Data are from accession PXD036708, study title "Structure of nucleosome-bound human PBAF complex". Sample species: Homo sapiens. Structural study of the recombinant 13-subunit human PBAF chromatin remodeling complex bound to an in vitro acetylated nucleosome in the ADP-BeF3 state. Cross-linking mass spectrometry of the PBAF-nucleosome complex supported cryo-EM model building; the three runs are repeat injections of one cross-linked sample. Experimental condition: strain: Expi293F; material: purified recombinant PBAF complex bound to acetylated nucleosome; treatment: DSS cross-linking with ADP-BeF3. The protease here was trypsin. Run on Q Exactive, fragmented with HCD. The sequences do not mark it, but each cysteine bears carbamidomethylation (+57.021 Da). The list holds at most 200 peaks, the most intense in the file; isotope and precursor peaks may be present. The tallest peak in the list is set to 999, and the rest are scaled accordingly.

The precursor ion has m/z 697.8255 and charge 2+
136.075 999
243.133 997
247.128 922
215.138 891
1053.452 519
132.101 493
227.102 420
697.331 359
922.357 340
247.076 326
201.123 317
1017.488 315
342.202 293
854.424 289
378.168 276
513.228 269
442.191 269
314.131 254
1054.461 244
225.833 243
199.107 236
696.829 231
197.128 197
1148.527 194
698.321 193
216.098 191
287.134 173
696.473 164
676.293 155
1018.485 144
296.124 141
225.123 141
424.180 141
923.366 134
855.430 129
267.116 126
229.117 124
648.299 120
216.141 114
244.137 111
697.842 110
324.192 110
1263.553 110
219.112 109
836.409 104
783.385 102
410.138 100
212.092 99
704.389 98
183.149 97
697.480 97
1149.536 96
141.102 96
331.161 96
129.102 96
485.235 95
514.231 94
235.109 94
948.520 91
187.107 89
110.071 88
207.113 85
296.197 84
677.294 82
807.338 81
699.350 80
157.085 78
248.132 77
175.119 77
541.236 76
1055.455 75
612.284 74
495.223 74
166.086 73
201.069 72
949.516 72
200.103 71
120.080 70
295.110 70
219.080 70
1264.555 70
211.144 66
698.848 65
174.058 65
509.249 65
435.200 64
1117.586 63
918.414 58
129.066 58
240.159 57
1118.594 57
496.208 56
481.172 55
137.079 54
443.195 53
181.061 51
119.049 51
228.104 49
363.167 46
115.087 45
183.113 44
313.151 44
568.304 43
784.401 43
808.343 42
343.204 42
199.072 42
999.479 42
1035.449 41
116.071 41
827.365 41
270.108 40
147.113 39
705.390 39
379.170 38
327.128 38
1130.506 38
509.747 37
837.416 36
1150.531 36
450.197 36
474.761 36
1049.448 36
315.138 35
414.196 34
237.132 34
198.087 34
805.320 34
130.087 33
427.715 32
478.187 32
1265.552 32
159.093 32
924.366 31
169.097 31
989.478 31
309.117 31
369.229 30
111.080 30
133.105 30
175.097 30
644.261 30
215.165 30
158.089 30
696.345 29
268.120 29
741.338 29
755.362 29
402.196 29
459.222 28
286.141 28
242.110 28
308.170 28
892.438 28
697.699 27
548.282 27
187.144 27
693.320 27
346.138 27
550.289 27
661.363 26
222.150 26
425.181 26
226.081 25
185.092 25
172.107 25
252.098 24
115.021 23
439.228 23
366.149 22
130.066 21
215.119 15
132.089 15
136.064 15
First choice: ELVPESQAYMDL [firm]
Modified residues: none; Calculated mass: 1393.6435 Da; Explained intensity: 61%; Bond coverage: 8 of 11; Observed mass: 1393.636 Da; Peptide ends: one end was not made by the enzyme
Fragment matches: 136.075 immonium Y, 243.133 b2, 247.128 y2, 215.138 a2, 1053.452 y9, 132.101 y1, 227.102 PE internal, 247.076 MD internal, 1017.488 b9, 342.202 b3, 854.424 b8, 378.168 y3, 513.228 PESQA internal, 442.191 PESQ internal, 1054.461 y9 isotope, 199.107 PE-CO internal, 197.128 VP internal, 1148.527 b10, 216.098 SQ internal, 287.134 SQA internal, 676.293 PESQAY internal, 1018.485 b9 isotope, 225.123 b2-H2O, 855.430 b8 isotope, 267.116 YM-CO internal, 229.117 y2-H2O, 216.141 a2 isotope, 244.137 b2 isotope, 324.192 b3-H2O, 1263.553 b11, 836.409 b8-H2O, 783.385 b7, 410.138 YMD internal, 1149.536 b10 isotope, 514.231 PESQA internal isotope, 235.109 AY internal, 207.113 AY-CO internal, 677.294 PESQAY internal isotope, 248.132 y2 isotope, 541.236 y4, 200.103 QA internal, 295.110 YM internal, 219.080 MD-CO internal, 1264.555 b11 isotope, 481.172 AYMD internal, 137.079 immonium Y isotope, 443.195 PESQ internal isotope, 228.104 PE internal isotope, 363.167 QAY internal, 343.204 b3 isotope, 999.479 b9-H2O, 1035.449 y9-H2O, 827.365 y7, 379.170 y3 isotope, 1130.506 b10-H2O, 837.416 b8-H2O isotope, 1150.531 b10 2nd isotope, 450.197 SQAY internal, 198.087 SQ-H2O internal, 1265.552 b11 2nd isotope, 133.105 y1 isotope, 268.120 YM-CO internal isotope, 550.289 b5-H2O, 172.107 QA-CO internal, 366.149 AYM internal